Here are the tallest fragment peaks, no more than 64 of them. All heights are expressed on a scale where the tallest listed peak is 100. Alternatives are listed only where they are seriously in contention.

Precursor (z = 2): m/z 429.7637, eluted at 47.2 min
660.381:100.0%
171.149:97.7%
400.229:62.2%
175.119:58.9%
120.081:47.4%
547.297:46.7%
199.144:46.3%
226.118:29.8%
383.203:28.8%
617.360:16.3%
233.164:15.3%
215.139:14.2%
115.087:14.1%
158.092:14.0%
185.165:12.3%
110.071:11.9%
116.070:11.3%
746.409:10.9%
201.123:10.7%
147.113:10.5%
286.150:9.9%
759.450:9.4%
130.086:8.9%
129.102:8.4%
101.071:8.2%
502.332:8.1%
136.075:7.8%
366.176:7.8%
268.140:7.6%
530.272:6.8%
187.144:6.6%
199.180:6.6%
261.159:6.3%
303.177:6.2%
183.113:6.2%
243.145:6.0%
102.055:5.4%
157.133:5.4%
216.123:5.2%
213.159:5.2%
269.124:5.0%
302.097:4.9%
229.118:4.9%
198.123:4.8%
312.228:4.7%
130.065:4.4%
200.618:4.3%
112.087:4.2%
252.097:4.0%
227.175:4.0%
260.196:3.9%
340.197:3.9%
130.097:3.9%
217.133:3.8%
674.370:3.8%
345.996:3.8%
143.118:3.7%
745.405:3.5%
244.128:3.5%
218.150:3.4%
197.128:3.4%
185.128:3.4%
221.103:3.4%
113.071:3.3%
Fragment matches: y5 = 660.381, a2 = 171.149, y3 = 400.229, y1 = 175.119, Imm-F = 120.081, y4 = 547.297, b2 = 199.144, internal-PQ = 226.118, y3-NH3 = 383.203, internal-IF-CO = 233.164, y1-NH3 = 158.092, internal-VI-CO = 185.165, y2-NH3 = 286.150, y6 = 759.450, Imm-Q = 101.071, y4-NH3 = 530.272, internal-IF = 261.159, y2 = 303.177, internal-VI = 213.159, internal-PQ-CO = 198.123, b3 = 312.228, Imm-R-NH3 = 112.087
Putative IDs:
  VVIFPQR (99%)
Mods: none
Chemical formula: C41H67N11O9
Theoretical neutral mass: 857.5123 Da
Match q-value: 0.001
From protein: Bm2739 (bma-hrpl-1, A0A0I9N3M8)
Species: Brugia malayi
Measured neutral mass: 857.513 Da

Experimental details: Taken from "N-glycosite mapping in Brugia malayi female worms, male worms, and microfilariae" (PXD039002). Sample source (organism): Brugia malayi. Recorded for this sample: material: microfilariae; time: microfilariae; treatment: PNGase F deglycosylation in 18O water; extract: total tryptic peptides (no enrichment). Cleaved with trypsin. Tandem mass spectra were obtained on Q Exactive by means of HCD fragmentation.